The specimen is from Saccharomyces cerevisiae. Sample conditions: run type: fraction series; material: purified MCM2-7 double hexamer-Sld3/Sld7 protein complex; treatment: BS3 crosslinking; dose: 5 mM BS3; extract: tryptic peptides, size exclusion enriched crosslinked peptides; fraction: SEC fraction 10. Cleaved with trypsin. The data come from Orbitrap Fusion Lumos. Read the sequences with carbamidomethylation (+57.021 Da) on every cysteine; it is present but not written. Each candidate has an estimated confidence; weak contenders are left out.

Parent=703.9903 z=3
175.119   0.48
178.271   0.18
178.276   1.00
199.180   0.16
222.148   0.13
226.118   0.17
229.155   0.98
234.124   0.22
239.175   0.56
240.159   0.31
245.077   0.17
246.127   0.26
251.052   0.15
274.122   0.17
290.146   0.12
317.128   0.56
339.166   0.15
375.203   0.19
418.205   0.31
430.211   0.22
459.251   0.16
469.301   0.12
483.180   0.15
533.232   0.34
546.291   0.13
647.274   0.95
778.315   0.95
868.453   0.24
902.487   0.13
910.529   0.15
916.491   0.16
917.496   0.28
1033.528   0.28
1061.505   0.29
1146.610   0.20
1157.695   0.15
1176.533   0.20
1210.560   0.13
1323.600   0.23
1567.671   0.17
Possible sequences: no peptide assigned
Observed mass: 2108.949 Da